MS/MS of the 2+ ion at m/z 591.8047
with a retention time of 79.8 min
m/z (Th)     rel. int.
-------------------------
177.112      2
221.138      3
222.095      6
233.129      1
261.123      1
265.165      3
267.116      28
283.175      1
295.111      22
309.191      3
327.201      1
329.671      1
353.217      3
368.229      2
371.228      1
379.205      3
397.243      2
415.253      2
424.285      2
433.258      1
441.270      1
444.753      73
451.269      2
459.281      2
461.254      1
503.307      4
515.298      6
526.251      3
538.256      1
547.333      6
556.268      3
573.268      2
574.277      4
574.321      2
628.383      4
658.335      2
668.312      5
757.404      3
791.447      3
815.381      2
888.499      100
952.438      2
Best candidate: MYPYIFHVL 99%
Modifications: none
Elemental formula: C60H83N11O12S
Calculated mass: 1181.5943 Da
Error: +0.4 ppm
Explained intensity: 79%
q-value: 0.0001
Protein: Constitutive coactivator of PPAR-gamma-like protein 1 (FAM120A, Q9NZB2)
Protein's organism: Homo sapiens
Measured neutral mass: 1181.595 Da
Order not fixed by the main ion series: M1-Y2, V8-L9
Fragment assignments:
- 368.23: y3
- 515.30: y4
- 628.38: y5
- 791.45: y6
- 888.50: y7
- 444.75: y7++
- 295.11: b2
- 668.31: b5
- 815.38: b6
- 952.44: b7
- 267.12: a2
- 233.13: internal YP-CO
- 261.12: internal YP
- 658.34: internal PYIFH
- 757.40: internal PYIFHV

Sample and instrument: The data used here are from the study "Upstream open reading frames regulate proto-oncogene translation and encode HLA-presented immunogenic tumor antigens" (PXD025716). Taxon: Homo sapiens. The sample: material: CD34-enriched hematopoietic progenitor cells from mobilized blood; clinical group: benign (no hematological malignancy); extract: HLA class I peptides (W6/32 immunoaffinity); method: nano-LC-MS/MS, Orbitrap Fusion Lumos, CID, positive. Sample preparation did not include digestion with a protease. Precursor fragmentation: CID.